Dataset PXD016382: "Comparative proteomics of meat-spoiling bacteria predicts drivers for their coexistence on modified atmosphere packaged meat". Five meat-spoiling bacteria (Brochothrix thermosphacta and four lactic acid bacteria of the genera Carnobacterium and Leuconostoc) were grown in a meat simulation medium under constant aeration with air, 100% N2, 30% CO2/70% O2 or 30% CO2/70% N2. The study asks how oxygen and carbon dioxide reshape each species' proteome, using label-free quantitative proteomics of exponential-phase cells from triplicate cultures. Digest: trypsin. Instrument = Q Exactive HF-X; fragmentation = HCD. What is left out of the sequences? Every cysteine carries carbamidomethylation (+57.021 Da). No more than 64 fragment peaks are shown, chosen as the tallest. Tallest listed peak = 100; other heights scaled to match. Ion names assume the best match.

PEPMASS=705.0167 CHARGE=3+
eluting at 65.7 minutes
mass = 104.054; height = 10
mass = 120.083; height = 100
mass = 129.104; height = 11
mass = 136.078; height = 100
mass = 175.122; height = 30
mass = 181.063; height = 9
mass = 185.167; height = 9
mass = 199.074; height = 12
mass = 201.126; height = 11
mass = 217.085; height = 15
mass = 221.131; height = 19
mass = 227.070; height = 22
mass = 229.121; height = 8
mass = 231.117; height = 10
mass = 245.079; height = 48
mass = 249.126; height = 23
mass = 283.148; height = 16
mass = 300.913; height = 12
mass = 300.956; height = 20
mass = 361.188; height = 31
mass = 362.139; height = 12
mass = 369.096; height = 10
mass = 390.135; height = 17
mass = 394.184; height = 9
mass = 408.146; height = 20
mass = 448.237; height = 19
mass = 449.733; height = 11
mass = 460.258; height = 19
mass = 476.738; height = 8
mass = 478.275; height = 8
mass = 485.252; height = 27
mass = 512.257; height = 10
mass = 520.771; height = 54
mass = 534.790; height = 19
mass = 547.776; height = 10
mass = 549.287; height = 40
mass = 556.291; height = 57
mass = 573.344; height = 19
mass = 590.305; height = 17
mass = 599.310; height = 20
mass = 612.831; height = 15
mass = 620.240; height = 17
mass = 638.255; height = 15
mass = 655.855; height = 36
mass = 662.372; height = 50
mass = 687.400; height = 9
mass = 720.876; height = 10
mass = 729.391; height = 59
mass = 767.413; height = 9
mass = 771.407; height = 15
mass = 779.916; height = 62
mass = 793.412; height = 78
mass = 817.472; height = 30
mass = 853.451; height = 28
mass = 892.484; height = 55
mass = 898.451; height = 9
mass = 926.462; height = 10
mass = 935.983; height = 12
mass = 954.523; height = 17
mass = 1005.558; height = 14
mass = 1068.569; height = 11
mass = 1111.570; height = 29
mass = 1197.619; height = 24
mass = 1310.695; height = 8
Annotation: y1 175.122, y3 361.188, y4 460.258, y5 573.344, y7 817.472, y8 954.523, y9 1068.569, y9^2+ 534.790, y10 1197.619, y10^2+ 599.310, y11 1310.695, y11^2+ 655.855, y12^2+ 729.391, y13^2+ 779.916, y14^2+ 853.451, b2 245.079, b3 408.146, y10-18^2+ 590.305, y12-17^2+ 720.876, y13-17^2+ 771.407, y15-17^2+ 926.462, b2-18 227.070, b3-18 390.135, b5-18 638.255, a2 217.085, internal FT-28 221.131, internal FT-18 231.117, internal FT 249.126, immonium M 104.054, immonium F 120.083, immonium Y 136.078
Candidate: EDYFTFIENHLMLVGER (firm)
Mods: none | Formula: C96H141N23O29S | Calculated mass: 2111.9986 Da | Precursor mass error: +14.0 ppm | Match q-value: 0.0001 | Measured neutral mass: 2112.028 Da | Order not shown by the fragments: E1-D2, L11-M12, G15-E16